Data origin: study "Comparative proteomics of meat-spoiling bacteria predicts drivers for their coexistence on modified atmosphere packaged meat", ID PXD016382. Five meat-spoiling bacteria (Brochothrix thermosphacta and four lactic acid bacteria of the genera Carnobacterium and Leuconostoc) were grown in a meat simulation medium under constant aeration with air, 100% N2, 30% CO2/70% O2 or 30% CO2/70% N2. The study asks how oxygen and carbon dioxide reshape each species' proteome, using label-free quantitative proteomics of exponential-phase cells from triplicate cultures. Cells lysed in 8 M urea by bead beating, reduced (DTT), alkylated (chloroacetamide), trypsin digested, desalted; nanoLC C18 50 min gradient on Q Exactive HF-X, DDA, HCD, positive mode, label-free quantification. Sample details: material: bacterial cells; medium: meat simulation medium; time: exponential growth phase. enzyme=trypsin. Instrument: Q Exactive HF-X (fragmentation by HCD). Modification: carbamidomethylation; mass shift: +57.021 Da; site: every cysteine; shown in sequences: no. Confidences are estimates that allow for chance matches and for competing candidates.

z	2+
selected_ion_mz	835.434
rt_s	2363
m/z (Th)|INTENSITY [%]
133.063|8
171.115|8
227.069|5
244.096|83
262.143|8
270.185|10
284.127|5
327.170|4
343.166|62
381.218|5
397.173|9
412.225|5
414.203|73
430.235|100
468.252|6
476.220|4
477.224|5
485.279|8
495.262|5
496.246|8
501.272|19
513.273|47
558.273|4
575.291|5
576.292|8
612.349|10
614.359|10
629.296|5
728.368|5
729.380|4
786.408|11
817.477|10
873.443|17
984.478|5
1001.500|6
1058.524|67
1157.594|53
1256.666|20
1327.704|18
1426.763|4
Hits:
1. DQVAVVGQSGDLAPADK [almost certain]
Monoisotopic mass: 1668.8319 Da | Share of listed intensity explained: 91% | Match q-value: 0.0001 | Residues whose order the peaks leave open: D1-Q2, P14-A15, D16-K17
Marked peaks:
int(VA): 171.115
b2-NH3: 227.069
b2: 244.096
y2: 262.143
int(VAV): 270.185
int(PAD): 284.127
b3: 343.166
b4-NH3: 397.173
y4-H2O: 412.225
b4: 414.203
y4: 430.235
a5: 485.279
b5-H2O: 495.262
b5-NH3: 496.246
y5: 501.272
b5: 513.273
b6: 612.349
y6: 614.359
y7: 729.380
y8: 786.408
y9: 873.443
y10-NH3: 984.478
y10: 1001.500
y11: 1058.524
y12: 1157.594
y13: 1256.666
y14: 1327.704
y15: 1426.763